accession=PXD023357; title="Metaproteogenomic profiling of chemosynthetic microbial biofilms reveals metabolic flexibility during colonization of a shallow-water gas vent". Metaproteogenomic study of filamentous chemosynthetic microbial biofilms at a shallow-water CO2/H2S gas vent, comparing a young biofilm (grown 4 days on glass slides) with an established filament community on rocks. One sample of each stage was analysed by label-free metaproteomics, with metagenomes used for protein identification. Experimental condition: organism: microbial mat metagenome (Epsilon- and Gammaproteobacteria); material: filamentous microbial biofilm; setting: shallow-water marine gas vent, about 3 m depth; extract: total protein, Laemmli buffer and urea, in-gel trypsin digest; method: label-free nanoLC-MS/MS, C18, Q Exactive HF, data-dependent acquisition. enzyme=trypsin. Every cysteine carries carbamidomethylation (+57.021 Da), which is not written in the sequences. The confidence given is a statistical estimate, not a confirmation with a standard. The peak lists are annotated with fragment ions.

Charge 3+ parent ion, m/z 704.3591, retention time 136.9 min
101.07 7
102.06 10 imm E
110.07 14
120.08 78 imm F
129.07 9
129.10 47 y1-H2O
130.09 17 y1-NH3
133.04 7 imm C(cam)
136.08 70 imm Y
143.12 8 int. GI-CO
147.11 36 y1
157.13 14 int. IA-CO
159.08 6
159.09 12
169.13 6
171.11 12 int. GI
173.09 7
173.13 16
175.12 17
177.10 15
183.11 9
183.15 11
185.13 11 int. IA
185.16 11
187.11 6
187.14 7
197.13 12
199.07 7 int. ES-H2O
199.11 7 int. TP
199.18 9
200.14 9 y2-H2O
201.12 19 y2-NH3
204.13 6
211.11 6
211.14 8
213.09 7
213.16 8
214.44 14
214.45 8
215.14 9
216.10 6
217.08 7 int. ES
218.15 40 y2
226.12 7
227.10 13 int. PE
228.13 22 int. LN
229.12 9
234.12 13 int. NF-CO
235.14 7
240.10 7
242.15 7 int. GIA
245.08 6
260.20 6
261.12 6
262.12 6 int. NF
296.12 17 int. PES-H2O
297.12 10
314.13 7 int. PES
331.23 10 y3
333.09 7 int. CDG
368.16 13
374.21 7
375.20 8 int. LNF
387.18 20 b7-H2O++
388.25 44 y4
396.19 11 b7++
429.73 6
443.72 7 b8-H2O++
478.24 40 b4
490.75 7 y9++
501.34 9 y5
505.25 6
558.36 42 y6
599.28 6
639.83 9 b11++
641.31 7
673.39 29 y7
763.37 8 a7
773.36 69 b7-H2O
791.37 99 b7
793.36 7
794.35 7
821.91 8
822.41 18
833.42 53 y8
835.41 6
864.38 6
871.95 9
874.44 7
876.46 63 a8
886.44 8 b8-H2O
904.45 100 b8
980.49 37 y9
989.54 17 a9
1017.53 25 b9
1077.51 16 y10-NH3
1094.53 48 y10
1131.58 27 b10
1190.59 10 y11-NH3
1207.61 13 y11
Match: RGYTPESILNFCDGIGIAK
Reliability: 0.99
Monoisotopic mass: 2110.0517 Da; Error: +1.8 ppm; Backbone bonds with an ion: 13 of 18; Measured neutral mass: 2110.055 Da; Stretches of unproven order: R1-T4, P5-S7